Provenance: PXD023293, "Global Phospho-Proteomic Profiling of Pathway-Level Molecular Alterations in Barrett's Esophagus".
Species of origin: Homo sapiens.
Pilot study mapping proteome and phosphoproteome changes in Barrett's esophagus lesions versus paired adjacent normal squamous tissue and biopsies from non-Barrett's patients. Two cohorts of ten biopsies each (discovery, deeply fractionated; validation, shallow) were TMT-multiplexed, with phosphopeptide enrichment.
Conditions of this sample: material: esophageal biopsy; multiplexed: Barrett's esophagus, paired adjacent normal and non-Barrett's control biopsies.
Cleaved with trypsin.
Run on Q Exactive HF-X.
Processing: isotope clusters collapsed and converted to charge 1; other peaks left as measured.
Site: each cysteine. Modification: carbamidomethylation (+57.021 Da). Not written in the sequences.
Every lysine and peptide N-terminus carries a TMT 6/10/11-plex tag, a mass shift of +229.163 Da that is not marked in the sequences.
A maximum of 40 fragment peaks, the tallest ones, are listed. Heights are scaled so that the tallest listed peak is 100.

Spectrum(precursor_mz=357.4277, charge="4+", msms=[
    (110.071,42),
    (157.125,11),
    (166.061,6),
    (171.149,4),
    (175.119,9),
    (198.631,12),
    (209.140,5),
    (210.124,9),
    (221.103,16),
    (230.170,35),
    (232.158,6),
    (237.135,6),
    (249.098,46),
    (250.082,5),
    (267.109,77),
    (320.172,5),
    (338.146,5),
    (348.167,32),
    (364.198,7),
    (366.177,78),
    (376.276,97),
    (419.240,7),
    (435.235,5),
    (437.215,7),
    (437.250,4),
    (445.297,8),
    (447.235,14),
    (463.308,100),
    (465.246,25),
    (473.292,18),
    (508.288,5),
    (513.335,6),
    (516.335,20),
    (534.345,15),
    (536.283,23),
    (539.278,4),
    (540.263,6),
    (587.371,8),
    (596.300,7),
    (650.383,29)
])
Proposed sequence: GHDGPGHGGGGHR (90%)
Elemental formula: C55[13C]4H88N23[15N]O18
Theoretical neutral mass: 1425.6813 Da
Precursor error: +0.3 ppm
Backbone bonds with an ion: 4 of 12
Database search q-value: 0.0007
Protein: Serine/threonine-protein phosphatase 1 regulatory subunit 10 (PPP1R10, Q96QC0)
Taxon: Homo sapiens
Neutral mass: 1425.682 Da
Order not fixed by the main ion series: G1-D3, P5-H7, G8-H12
Fragment ions:
* 110.071 = Imm-H
* 175.119 = y1
* 230.170 = cleaved tag
* 539.278 = b3
* 540.263 = y6
* 596.300 = b4